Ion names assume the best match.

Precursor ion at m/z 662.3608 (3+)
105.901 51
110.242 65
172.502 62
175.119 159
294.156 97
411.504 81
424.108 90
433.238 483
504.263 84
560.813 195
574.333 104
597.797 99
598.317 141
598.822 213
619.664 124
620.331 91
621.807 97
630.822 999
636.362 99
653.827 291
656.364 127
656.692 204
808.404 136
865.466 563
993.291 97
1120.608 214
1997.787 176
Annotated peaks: 175.119: y1+ +R, 574.333: y5+, 865.466: y8+ +PGH, 433.238: y8++, 808.404: y15++, 619.664: y17+++ +KI, 504.263: b9++, 1120.608: b10+ +L, 560.813: b10++, 656.364: precursor-H2O+++, 656.692: precursor-NH3+++
Possible identities: {"KKIHQEGDALPGHSKPSR": 0.90}
Modified residues: none
Theoretical neutral mass: 1984.0603 Da
Matched intensity: 47%
Bond coverage: 6 of 17
Species: Homo sapiens
Measured neutral mass: 1984.061 Da
Stretches of unproven order: K2-I3, H4-A9, P11-H13, S14-S17

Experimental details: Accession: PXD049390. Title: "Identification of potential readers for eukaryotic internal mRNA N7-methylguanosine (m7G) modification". Origin (species): Homo sapiens. The sample: strain: HepG2; material: cell lysate; extract: biotinylated RNA probe streptavidin pull-down; fraction: gel band 05. Protein digestion was performed with trypsin. Measurements were performed with Orbitrap Fusion Lumos as the instrument.